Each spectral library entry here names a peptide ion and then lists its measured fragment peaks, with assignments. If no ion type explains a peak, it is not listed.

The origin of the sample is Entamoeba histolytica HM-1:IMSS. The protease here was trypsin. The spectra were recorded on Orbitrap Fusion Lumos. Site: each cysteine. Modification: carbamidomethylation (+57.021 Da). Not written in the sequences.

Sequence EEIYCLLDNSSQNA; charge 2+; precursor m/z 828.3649
186.087 / 10.3 "y2-H2O+"
187.071 / 39.9 "y2-NH3+"
204.098 / 52.3 "y2+"
231.097 / 29.6 "a2+"
241.082 / 30.3 "b2-H2O+"
259.093 / 100.0 "b2+"
299.099 / 8.0 "internal-DNS-H2O"
303.129 / 6.8 "internal-SSQ"
314.148 / 18.4 "y3-H2O+"
315.130 / 16.4 "y3-NH3+"
317.109 / 10.1 "internal-DNS"
330.141 / 6.6 "internal-SQN"
332.157 / 16.4 "y3+"
354.167 / 39.6 "b3-H2O+"
372.177 / 57.3 "b3+"
387.207 / 9.6 "internal-CLL"
419.190 / 11.4 "y4+"
430.195 / 7.3 "internal-LDNS"
437.186 / 33.6 "internal-IYC"
502.233 / 16.6 "internal-CLLD"
506.217 / 8.4 "y5+"
507.244 / 8.1 "a4+"
517.229 / 21.7 "b4-H2O+"
535.240 / 11.4 "b4+"
550.269 / 16.1 "internal-IYCL"
667.278 / 12.5 "a5+"
677.258 / 12.6 "b5-H2O+"
695.272 / 21.4 "b5+"
790.342 / 9.2 "b6-H2O+"
808.354 / 30.2 "b6+"
848.372 / 6.8 "y8+"
921.436 / 7.9 "b7+"
Match confidence: confident, 99%